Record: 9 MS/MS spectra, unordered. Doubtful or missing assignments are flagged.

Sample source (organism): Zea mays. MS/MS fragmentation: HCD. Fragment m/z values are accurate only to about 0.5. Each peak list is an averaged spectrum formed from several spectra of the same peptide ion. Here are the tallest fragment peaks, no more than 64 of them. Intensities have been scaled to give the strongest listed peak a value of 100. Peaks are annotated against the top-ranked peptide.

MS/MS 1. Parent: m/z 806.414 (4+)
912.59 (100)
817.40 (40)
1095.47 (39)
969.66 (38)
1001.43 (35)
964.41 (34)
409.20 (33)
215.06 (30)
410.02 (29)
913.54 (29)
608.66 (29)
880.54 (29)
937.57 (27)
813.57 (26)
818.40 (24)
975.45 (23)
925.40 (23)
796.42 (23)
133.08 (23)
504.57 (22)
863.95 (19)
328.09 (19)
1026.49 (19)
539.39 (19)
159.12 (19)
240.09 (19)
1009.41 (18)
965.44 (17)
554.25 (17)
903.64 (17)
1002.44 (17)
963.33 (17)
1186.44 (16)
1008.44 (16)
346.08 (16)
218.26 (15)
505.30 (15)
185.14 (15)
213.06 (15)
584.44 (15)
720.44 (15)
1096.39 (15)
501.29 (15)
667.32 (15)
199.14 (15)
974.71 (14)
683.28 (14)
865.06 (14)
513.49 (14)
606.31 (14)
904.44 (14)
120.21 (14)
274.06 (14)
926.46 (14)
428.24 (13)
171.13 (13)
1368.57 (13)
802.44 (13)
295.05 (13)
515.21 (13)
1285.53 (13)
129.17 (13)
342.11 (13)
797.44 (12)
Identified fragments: 218.26 [y2 +AK]; 428.24 [y4 +PL]; 515.21 [y5 +S]; 1001.43 [y9]; 501.29 [y9^2+]; 683.28 [y12^2+ +INH]; 813.57 [y14^2+ +FI]; 912.59 [y16^2+ +PT]; 969.66 [y17^2+ +N]; 213.06 [b2 +LV]; 554.25 [b5 +GHF]; 667.32 [b6 +L]; 796.42 [b7 +E]; 925.40 [b8 +E]; 1026.49 [b9 +T]; 1186.44 [b10 +C[Carbamidomethyl]]; 1285.53 [b11 +V]; 1008.44 [b9-H2O]; 185.14 [a2]; 863.95 [y15^2+ or b15-H2O^2+]; 903.64 [b23^3+ or y16-H2O^2+]; 120.21 [imm. F]; 797.44 [b7 iso1]; 926.46 [b8 iso1]; 1002.44 [y9 iso1]
Candidate peptides:
- LVGHFLEETC[Carbamidomethyl]VNPTFIINHPEIM[Oxidation]SPLAK, 99%
Modifications: carbamidomethylation on C10 and oxidation on M23
Bond coverage: 15 of 27

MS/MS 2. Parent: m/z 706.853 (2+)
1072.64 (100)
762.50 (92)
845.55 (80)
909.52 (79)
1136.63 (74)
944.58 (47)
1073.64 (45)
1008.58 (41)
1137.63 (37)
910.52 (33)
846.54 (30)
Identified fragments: 762.50 [y6]; 909.52 [y7 +M[Oxidation]]; 1008.58 [y8 +V]; 1136.63 [y10 +GA]; 910.52 [y7 iso1]
Candidate peptides:
- LYGAVM[Oxidation]SWNVTR, 90%
Modifications: oxidation on M6
Bond coverage: 4 of 11

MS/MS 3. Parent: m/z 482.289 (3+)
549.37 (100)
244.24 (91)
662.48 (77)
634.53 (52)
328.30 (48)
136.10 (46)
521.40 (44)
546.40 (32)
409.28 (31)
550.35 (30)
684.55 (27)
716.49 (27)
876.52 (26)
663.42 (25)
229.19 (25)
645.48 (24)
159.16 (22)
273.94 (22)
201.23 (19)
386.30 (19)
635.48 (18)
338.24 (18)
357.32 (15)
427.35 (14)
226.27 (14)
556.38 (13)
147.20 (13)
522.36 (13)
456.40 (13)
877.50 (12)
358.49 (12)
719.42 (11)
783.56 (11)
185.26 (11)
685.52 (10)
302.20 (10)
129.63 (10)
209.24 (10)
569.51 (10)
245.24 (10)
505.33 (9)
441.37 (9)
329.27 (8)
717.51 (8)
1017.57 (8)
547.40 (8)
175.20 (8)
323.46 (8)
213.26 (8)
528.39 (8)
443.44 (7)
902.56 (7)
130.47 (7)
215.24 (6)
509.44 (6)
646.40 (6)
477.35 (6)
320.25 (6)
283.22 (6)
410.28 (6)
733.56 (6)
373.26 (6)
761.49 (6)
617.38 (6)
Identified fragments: 147.20 [y1 +K]; 244.24 [y2 +P]; 357.32 [y3 +I]; 456.40 [y4 +V]; 569.51 [y5 +I]; 684.55 [y6 +D]; 783.56 [y7 +V]; 386.30 [b4]; 549.37 [b5 +Y]; 662.48 [b6 +L]; 761.49 [b7 +V]; 876.52 [b8 +D]; 226.27 [y2-H2O]; 521.40 [a5 or y9-H2O^2+]; 136.10 [imm. Y]; 550.35 [b5 iso1]; 663.42 [b6 iso1]; 685.52 [y6 iso1]; 877.50 [b8 iso1]
Candidate peptides:
- RAGTYLVDIVIPK, 99%
Modifications: none
Bond coverage: 9 of 12

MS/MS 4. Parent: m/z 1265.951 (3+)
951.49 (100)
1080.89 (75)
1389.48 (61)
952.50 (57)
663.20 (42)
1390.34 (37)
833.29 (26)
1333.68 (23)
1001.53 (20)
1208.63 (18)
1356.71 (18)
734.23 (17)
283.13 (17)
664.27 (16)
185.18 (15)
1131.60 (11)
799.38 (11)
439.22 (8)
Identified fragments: 951.49 [y8]; 1208.63 [y10 +EK]; 799.38 [y13^2+ +ELF]; 1080.89 [y19^2+]; 1389.48 [y25^2+]; 734.23 [b7]; 1001.53 [b10-H2O]; 952.50 [y8 iso1]
Candidate peptides:
- N[Deamidated]APEGTYDAVIVDSSDPIGPAQELFEKPFFQSVAR, 30%
- NAPEGTYDAVIVDSSDPIGPAQELFEKPFFQ[Deamidated]SVAR, 20%
- NAPEGTYDAVIVDSSDPIGPAQ[Deamidated]ELFEKPFFQSVAR, 10%
These differ only in where the modification sits.

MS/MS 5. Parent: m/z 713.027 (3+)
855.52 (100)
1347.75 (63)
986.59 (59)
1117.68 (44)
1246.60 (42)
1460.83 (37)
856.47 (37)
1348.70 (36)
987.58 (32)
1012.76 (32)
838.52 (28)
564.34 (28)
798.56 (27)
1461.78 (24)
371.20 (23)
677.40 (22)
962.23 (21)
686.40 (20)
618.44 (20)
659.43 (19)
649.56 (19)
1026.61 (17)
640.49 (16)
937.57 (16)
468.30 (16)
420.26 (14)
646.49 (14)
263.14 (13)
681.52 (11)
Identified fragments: 371.20 [y3 +HSK]; 798.56 [y7]; 855.52 [y8 +G]; 986.59 [y9 +M]; 1117.68 [y10 +M]; 1246.60 [y11 +E]; 1347.75 [y12 +T]; 1460.83 [y13 +I]; 962.23 [y17^2+]; 1012.76 [y18^2+ +T]; 564.34 [b5]; 677.40 [b6 +I]; 468.30 [y4-NH3]; 838.52 [y8-NH3]; 659.43 [b6-H2O]; 856.47 [y8 iso1]; 987.58 [y9 iso1]; 1348.70 [y12 iso1]; 1461.78 [y13 iso1]
Candidate peptides:
- LTGEYIITEMMGLSLNHSK, 99%
Modifications: none
Bond coverage: 11 of 18

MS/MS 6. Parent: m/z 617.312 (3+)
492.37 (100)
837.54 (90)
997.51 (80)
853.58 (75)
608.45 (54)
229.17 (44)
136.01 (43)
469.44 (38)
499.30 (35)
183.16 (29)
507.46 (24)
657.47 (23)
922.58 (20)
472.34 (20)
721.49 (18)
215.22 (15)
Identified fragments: 492.37 [y4]; 837.54 [y7 +ETD]; 997.51 [y8 +C[Carbamidomethyl]]; 499.30 [y8^2+]; 853.58 [b8]; 507.46 [b9^2+ +C[Carbamidomethyl]]; 229.17 [y2-NH3]; 608.45 [b6-H2O]; 721.49 [b7-H2O]
Candidate peptides:
- RAAVVELNC[Carbamidomethyl]ETDFVAR, 60%

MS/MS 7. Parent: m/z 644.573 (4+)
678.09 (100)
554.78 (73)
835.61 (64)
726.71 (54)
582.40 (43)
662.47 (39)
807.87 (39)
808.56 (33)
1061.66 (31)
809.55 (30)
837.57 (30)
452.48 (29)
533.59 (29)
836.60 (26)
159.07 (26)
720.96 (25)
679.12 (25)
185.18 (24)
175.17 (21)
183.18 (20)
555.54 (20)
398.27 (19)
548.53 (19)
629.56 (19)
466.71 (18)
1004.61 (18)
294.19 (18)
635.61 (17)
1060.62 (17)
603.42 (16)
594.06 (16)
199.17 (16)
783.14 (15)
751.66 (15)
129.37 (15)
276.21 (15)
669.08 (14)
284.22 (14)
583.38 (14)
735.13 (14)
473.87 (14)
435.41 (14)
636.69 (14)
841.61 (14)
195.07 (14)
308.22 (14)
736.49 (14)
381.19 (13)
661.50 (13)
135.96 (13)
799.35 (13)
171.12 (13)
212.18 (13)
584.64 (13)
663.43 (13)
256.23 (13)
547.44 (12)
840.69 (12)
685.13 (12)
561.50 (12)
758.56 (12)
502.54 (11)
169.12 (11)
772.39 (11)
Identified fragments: 175.17 [y1 +R]; 276.21 [y2 +T]; 662.47 [y6]; 473.87 [y8^2+ +HF]; 1060.62 [y9 +N]; 772.39 [y14^2+]; 212.18 [b2 +NP]; 398.27 [b3 +W]; 758.56 [b14^2+]; 195.07 [b2-NH3]; 381.19 [b3-NH3]; 159.07 [imm. W]; 663.43 [y6 iso1]
Candidate peptides:
- NPWPN[Deamidated]VDAHSGLLLNHFGLSETR, 95%
Modifications: deamidation on N5
Bond coverage: 8 of 22

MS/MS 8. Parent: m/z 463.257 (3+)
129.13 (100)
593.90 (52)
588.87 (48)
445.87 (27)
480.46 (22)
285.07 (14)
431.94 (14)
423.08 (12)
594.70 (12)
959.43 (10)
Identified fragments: 588.87 [y11^2+]; 129.13 [y1-H2O]
Candidate peptides:
- NPAHQRPVLGGNK, 60%

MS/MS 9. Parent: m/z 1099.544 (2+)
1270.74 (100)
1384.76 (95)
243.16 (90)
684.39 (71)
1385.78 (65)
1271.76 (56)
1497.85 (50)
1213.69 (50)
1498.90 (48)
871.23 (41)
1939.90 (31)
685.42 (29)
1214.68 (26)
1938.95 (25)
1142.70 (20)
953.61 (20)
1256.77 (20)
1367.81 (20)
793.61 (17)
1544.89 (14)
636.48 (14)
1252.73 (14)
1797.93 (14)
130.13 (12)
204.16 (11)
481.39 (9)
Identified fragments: 243.16 [y2 +HS]; 793.61 [y7]; 953.61 [y8 +C[Carbamidomethyl]]; 1213.69 [y10 +PY]; 1270.74 [y11 +G]; 1384.76 [y12 +N]; 1497.85 [y13 +L]; 871.23 [y15^2+ +GW]; 1252.73 [y11-H2O]; 1367.81 [y12-NH3]; 684.39 [b6-NH3]; 1544.89 [b13-NH3]; 1938.95 [b17-NH3 or y17-H2O]; 685.42 [b6-NH3 iso1]; 1214.68 [y10 iso1]; 1271.76 [y11 iso1]; 1385.78 [y12 iso1]; 1498.90 [y13 iso1]
Candidate peptides:
- QITDGWLNGPYC[Carbamidomethyl]RPAILHS, 90%
Modifications: carbamidomethylation on C12
Bond coverage: 8 of 18